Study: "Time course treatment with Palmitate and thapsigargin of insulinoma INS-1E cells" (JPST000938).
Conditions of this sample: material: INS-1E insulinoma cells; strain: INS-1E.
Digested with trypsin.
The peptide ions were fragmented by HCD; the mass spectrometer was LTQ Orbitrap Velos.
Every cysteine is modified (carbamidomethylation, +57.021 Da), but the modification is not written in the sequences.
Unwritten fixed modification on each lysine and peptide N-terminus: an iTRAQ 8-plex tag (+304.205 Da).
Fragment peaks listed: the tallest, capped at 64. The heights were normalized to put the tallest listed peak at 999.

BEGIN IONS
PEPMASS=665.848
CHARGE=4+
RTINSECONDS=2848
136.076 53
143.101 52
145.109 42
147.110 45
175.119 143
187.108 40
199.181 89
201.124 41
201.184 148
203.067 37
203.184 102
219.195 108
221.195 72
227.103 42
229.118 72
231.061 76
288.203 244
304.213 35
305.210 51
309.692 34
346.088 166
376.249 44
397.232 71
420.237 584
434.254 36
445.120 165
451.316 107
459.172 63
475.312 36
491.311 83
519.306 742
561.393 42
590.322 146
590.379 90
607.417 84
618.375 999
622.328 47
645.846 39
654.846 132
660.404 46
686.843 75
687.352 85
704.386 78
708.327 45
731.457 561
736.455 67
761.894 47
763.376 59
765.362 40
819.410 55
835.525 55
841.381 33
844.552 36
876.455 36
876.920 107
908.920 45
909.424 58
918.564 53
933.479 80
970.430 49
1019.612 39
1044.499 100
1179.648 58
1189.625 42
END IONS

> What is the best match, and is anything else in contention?
DVVLIDDDVECTM[Oxidation]VEKR
How sure: 99%
Close rivals: none

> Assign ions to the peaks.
[(175.119, "y1"), (201.124, "ID-CO internal"), (203.067, "DD-CO internal"), (229.118, "ID internal"), (231.061, "DD internal"), (304.213, "y2++"), (305.210, "intact tag"), (346.088, "DDD internal"), (420.237, "b1"), (459.172, "IDDD internal"), (491.311, "a2"), (519.306, "b2"), (590.322, "y7-CH4SO++"), (590.379, "a3"), (607.417, "y2"), (618.375, "b3"), (622.328, "y7++"), (654.846, "y8-CH4SO++"), (686.843, "y8++"), (687.352, "y8++ 13C"), (731.457, "b4"), (736.455, "y3"), (835.525, "y4"), (844.552, "b5"), (876.920, "y12-CH4SO++"), (908.920, "y12++"), (909.424, "y12++ 13C"), (918.564, "y5-CH4SO"), (1019.612, "y6-CH4SO"), (1179.648, "y7-CH4SO"), (1189.625, "b8")]